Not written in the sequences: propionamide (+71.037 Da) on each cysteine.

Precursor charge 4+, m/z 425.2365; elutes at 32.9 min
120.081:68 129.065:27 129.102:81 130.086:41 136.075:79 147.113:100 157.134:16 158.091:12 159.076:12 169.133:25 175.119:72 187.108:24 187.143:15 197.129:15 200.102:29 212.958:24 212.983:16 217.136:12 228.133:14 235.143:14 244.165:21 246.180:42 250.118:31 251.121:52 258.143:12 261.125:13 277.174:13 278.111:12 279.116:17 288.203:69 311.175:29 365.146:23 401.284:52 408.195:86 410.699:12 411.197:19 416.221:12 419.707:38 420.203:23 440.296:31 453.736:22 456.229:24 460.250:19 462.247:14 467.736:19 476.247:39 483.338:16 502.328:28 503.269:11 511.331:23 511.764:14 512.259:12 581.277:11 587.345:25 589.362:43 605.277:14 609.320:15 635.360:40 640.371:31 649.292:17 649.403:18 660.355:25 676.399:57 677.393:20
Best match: LKHEDTNLASSTLLR
Assignment confidence: 99%
Mods: none
Elemental formula: C72H124N22O25
Calculated mass: 1696.9108 Da
Precursor error: +3.6 ppm
Protein: Beta-arrestin-1 (ARRB1, P17870)
Protein's organism: Bos taurus
Observed mass: 1696.917 Da
Residues whose order the peaks leave open: L1-H3, E4-N7
Peak labels:
m/z 158.09: y1-NH3
m/z 175.12: y1
m/z 288.20: y2
m/z 401.28: y3
m/z 410.70: b7-H2O^2
m/z 411.20: b7-NH3^2
m/z 419.71: b7^2
m/z 467.74: b8-NH3^2
m/z 476.25: b8^2
m/z 502.33: y4
m/z 511.76: b9^2
m/z 589.36: y5
m/z 660.36: y12^2
m/z 676.40: y6

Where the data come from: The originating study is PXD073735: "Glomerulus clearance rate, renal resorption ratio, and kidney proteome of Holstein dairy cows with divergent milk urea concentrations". Material from Bos taurus was analysed. Experimental condition: strain: German Holstein; material: kidney cortex and medulla; medium: total mixed ration, 15% crude protein. The sample was digested using trypsin. The instrument used was Q Exactive HF.